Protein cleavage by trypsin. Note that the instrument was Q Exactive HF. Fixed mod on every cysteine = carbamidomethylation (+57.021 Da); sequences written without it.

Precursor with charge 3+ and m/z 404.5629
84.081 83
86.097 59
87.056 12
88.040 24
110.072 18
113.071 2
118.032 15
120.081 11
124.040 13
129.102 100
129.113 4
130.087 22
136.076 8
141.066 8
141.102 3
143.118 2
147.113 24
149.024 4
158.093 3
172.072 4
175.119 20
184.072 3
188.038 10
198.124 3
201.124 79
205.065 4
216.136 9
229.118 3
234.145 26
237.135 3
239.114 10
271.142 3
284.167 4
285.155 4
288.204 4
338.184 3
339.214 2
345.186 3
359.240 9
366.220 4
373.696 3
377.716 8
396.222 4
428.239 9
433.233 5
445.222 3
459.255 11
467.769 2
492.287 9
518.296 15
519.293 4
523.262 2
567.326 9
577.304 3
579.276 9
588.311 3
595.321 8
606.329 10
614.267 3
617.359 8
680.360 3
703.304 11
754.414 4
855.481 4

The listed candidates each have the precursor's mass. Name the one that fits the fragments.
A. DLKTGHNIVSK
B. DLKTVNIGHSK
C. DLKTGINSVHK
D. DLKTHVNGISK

D
The b and y ion matches total 8 for A, 8 for B, 8 for C and 12 for D.

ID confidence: 0.99
Matched peaks:
y1-H2O 129.10
imm. K-NH3 84.08
a2 201.12
imm. L/I 86.10
y2 234.15
y1 147.11
a1 88.04
y1-NH3 130.09
imm. H 110.07
y5 518.30
imm. N 87.06
int. TH 239.11
y2-H2O 216.14
y9 2+ 492.29
y8 2+ 428.24
a5 567.33
y6 617.36
y7 2+ 377.72
b5 595.32
b8 2+ 433.23
int. NG 172.07
int. NGI 285.16
y7 754.41
y8 855.48
y10 3+ 366.22
int. THV 338.18
b5-H2O 577.30
b2 229.12
int. VNG 271.14
int. HV 237.14